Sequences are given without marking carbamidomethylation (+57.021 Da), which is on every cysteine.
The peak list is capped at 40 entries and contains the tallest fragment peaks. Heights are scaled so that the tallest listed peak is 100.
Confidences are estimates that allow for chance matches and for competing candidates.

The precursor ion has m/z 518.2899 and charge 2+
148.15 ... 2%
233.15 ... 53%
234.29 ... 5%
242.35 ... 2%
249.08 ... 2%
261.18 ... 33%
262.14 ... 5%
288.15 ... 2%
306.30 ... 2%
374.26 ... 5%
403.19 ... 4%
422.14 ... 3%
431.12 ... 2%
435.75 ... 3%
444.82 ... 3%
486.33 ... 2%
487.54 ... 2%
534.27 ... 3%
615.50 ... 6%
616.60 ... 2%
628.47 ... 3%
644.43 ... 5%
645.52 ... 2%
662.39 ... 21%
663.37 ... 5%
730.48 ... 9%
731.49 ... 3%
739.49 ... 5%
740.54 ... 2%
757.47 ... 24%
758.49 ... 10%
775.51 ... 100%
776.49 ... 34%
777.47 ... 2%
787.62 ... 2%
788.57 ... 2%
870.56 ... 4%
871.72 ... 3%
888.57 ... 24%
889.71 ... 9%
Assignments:
148.15,y1
249.08,y2
306.30,y3
534.27,y5
662.39,y6
775.51,y7
261.18,b2
374.26,b3
615.50,b5
730.48,b6
787.62,b7
288.15,y3-H2O
403.19,y4-H2O
644.43,y6-H2O
757.47,y7-H2O
233.15,a2
888.57,y8 or b8
616.60,b5+i
645.52,y6-H2O+i
663.37,y6+i
731.49,b6+i
758.49,y7-H2O+i
776.49,y7+i
Putative peptide: FLLKLDGTE (almost certain)
Modified residues: none; Molecular formula: C48H78N10O15; Theoretical neutral mass: 1034.5648 Da; Precursor error: +0.4 ppm; Cleavages seen: 7 of 8; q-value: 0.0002; From protein: Enolase 1-1 (eno101, P40370); Position in protein: 93-101; Measured neutral mass: 1034.565 Da; Order taken from the database: F1-L2

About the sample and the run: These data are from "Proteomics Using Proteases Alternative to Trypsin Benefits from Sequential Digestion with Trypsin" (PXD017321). The sample derives from Schizosaccharomyces pombe OY26. Conditions of this sample: strain: oy26; material: whole cell lysate; extract: in-gel digest with GluC. Protein digestion was performed with Glu-C. The peptide ions were fragmented by CID; the mass spectrometer was LTQ Orbitrap Elite. Fragments were measured at unit resolution, so match them within 0.5 m/z.